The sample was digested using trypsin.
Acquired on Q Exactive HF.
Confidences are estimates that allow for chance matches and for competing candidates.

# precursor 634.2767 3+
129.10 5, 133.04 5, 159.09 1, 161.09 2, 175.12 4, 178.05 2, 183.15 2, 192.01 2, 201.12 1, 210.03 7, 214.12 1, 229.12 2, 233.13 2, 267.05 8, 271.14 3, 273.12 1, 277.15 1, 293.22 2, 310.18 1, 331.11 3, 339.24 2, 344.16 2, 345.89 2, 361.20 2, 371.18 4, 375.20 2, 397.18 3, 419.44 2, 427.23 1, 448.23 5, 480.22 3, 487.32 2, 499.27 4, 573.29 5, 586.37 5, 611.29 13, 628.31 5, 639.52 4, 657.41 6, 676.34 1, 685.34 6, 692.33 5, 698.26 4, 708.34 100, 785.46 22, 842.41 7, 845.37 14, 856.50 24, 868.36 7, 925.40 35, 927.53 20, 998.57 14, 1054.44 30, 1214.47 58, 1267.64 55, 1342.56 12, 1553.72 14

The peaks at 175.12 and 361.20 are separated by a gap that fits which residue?
The interval measures 186.08 and matches tryptophan (W), residue mass 186.08.

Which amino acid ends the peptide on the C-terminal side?
R, that is, arginine.

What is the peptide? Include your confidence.
TSC[+57.0215]PLKC[+57.0215]EGC[+57.0215]PYSWR (prob. 0.99)

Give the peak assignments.
133.04 (immonium C(cam)); 159.09 (immonium W); 161.09 (a2); 175.12 (y1); 331.11 (b3-H2O); 339.24 (internal PLK); 361.20 (y2); 448.23 (y3); 499.27 (internal C[+57.0215]PLK); 611.29 (y4); 628.31 (internal PLKC[+57.0215]E); 708.34 (y5); 925.40 (y7); 1054.44 (y8); 1214.47 (y9); 1342.56 (y10)

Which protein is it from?
Flagellar associated protein (CHLRE_02g077800v5, A0A2K3E0C1), residues 648 to 662.